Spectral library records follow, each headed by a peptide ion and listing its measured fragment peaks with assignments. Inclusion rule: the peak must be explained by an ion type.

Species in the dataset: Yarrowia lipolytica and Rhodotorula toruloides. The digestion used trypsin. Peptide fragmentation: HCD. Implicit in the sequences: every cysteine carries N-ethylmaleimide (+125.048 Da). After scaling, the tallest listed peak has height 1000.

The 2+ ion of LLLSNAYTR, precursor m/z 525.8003
173.128: 13 "int(LS-CO)"
199.179: 514 "a2"
201.122: 36 "int(LS)"
227.174: 343 "b2"
276.166: 25 "y2"
340.257: 29 "b3"
386.201: 12 "int(LSNA)"
412.714: 39 "y7++"
439.229: 64 "y3"
460.252: 14 "y8-H2O++"
469.257: 18 "y8++"
510.267: 55 "y4"
516.801: 17 "p-H2O++"
624.310: 140 "y5"
711.341: 504 "y6"
806.416: 34 "y7-H2O"
807.400: 21 "y7-NH3"
824.424: 1000 "y7"
937.508: 92 "y8"
Est. probability: 99%

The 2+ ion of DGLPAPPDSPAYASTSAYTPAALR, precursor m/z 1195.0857
169.096: 23 "int(PA)"
286.138: 22 "b3"
310.138: 27 "int(PPD)"
383.191: 20 "b4"
397.173: 24 "int(PPDS)"
454.228: 23 "b5"
527.329: 43 "y5"
565.261: 17 "int(PAPPDS)"
628.377: 21 "y6"
850.393: 35 "b9"
949.517: 27 "y9"
959.472: 33 "y19-H2O++"
968.474: 1000 "y19++"
1052.521: 225 "y21++"
1137.578: 26 "y11"
1181.543: 16 "b12"
1208.636: 40 "y12"
1371.697: 17 "y13"
1539.778: 80 "y15"
1626.805: 41 "y16"
1935.943: 56 "y19"
Est. probability: 99%

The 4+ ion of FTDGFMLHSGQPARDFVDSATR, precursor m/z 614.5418
110.070: 33 "imm(H)"
120.080: 438 "imm(F)"
175.118: 24 "y1"
221.128: 188 "a2"
231.113: 24 "b2-H2O"
249.123: 82 "b2"
320.124: 76 "int(DGF)"
434.236: 77 "y4"
548.602: 111 "y15+++"
610.040: 54 "p-H2O++++"
610.289: 38 "p-NH3++++"
617.814: 87 "y11++"
629.976: 94 "y17+++"
679.000: 74 "y18+++"
698.006: 353 "y19+++"
710.353: 115 "y13++"
736.348: 1000 "y20+++"
753.868: 224 "y14++"
770.031: 581 "y21+++"
822.397: 392 "y15++"
878.938: 153 "y16++"
944.458: 108 "y17++"
Est. probability: 99%

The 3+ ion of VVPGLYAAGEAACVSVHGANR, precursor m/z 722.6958
155.080: 83 "int(PG)"
171.148: 116 "a2"
175.118: 15 "y1"
199.142: 45 "b2"
258.106: 15 "int(AGE)"
268.164: 116 "int(PGL)"
277.641: 24 "y5++"
370.692: 17 "y7++"
417.219: 71 "y4"
431.228: 53 "int(PGLY)"
502.264: 52 "int(PGLYA)"
534.256: 21 "y9++"
554.279: 104 "y5"
569.773: 30 "y10++"
573.301: 49 "int(PGLYAA)"
605.292: 46 "y11++"
653.347: 25 "y6"
656.650: 1000 "y19+++"
669.816: 26 "y12++"
689.672: 18 "y20+++"
698.324: 177 "y13++"
733.843: 187 "y14++"
740.378: 98 "y7"
769.362: 173 "y15++"
839.446: 40 "y8"
850.893: 202 "y16++"
907.434: 55 "y17++"
935.944: 84 "y18++"
984.471: 404 "y19++"
1067.502: 83 "y9"
1138.540: 69 "y10"
1209.578: 45 "y11"
1338.624: 17 "y12"
1395.643: 53 "y13"
1466.685: 29 "y14"
1537.726: 15 "y15"
Est. probability: 99%